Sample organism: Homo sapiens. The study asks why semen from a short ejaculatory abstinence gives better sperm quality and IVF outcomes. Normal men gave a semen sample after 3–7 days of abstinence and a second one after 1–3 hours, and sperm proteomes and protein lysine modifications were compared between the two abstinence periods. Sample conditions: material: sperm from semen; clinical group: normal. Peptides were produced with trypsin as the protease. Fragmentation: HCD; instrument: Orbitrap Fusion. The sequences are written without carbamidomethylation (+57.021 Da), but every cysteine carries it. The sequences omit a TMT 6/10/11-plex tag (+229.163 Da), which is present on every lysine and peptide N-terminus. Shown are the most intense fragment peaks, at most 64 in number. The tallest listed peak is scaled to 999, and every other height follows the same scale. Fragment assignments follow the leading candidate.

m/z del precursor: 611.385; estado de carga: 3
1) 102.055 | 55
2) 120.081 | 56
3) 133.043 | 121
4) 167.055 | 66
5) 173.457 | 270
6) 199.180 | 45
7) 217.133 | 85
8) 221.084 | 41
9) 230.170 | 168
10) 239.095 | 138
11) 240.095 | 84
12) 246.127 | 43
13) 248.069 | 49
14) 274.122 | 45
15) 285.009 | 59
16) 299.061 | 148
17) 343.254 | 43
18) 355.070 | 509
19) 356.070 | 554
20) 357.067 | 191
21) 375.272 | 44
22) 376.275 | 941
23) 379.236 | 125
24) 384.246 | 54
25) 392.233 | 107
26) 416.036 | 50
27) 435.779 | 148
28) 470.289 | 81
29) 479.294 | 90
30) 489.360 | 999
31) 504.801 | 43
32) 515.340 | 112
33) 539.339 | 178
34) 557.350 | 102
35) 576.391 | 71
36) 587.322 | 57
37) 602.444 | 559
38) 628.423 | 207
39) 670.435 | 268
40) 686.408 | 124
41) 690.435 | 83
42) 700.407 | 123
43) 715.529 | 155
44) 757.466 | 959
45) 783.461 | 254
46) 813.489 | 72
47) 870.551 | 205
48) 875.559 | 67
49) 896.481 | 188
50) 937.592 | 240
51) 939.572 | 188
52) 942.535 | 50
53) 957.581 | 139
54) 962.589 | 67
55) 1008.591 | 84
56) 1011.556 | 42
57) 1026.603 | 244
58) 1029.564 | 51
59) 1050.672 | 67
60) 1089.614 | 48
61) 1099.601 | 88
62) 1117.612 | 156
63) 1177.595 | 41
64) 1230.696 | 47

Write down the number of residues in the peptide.
A total of 12 residues.

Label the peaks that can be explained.
ion	m/z
y1+	376.275
y2+	489.360
y3+	602.444
y4+	715.529
y5+	875.559
y6+	962.589
b1+	343.254
b3+	515.340
b4+	628.423
b5+	757.466
b6+	870.551
b7+	957.581
b8+	1117.612
b9+	1230.696
b7-H2O+	939.572
b8-H2O+	1099.601
a8+	1089.614
int CL-CO	246.127
int SC	248.069
int CL	274.122
imm(E)	102.055
imm(C(cam))	133.043
whole tag	230.170

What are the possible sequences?
* LATLELSCLLLK (0.99)
Probable co-eluting peptide: LEDILESINSIK, 3+, precursor 611.36. Ions: y3+ 576.391, b3+ 587.322, y4+ 690.435, b4+ 700.407, b5+ 813.489, b6+ 942.535, b7+ 1029.564